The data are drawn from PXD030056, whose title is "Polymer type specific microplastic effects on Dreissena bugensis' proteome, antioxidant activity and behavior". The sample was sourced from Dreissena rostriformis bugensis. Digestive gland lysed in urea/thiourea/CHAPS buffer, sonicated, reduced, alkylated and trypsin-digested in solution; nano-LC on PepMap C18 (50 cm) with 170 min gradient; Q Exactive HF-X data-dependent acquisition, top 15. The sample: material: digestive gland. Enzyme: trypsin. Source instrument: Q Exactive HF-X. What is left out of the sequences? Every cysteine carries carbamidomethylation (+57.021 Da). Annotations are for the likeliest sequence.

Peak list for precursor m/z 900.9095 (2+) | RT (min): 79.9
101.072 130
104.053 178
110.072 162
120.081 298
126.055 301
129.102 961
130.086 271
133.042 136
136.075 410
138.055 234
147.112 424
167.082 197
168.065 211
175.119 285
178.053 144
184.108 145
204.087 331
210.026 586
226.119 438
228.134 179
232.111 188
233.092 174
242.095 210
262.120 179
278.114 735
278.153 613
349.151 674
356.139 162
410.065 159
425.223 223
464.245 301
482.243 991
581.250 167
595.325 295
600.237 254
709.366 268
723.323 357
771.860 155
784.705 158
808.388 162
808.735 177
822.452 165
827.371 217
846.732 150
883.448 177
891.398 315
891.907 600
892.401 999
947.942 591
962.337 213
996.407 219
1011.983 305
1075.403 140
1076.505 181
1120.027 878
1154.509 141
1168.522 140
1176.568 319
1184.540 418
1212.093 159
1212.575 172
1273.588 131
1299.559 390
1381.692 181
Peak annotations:
147.112 y1
278.153 y2
425.223 y3
482.243 y4
595.325 y5
709.366 y6
822.452 y7
1184.540 y10
1299.559 y11
129.102 y1-H2O
130.086 y1-NH3
242.095 b2-H2O
356.139 b3-H2O
600.237 b5-NH3
962.337 b8-NH3
1075.403 b9-NH3
101.072 a1
232.111 a2
891.907 p-H2O²⁺
892.401 p-NH3²⁺
104.053 Imm-M
120.081 Imm-F
133.042 Imm-C(cam)
Interpretation: QMNKDSCDINIGFMK (prob. 99%)
Elemental formula: C74H121N21O25S3
Monoisotopic mass: 1799.8005 Da
Intensity explained: 43%
Bonds covered: 9 of 14
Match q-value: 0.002
Source protein: Uncharacterized protein (DPMN_184266, A0A9D4I679)
Location: 3433-3447
Measured neutral mass: 1799.804 Da
Residues the ladder does not order: Q1-K4, S6-D8